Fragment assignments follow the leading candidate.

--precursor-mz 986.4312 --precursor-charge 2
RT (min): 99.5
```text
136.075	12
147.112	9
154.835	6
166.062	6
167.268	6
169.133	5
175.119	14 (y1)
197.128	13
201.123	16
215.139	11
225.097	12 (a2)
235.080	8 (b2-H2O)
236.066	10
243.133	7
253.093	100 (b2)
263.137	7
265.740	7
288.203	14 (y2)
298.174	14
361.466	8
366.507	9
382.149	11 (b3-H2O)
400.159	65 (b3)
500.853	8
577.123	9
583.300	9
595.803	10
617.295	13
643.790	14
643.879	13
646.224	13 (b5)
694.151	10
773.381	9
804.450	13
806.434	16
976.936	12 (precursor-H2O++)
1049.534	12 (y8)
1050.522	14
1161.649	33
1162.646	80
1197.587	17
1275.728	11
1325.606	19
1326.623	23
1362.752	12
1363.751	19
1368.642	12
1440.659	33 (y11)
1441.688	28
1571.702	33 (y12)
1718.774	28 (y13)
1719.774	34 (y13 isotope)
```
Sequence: DHFMDEFFEQVEEIR picked at isotope +1
Estimated confidence: 75%
Other candidates: DHFMDEFFEQ[Deamidated]VEEIR (prob. 10%)
A deamidated peptide is hard to tell from a heavier isotope of the unmodified one.
Organism: Mus musculus

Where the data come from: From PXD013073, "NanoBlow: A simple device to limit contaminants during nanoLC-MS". Species sampled: Mus musculus. Recorded for this sample: material: brain tryptic digest; dose: 100 ng peptide injected. The digestion used trypsin. Instrument used: Q Exactive. Fragmentation used: HCD.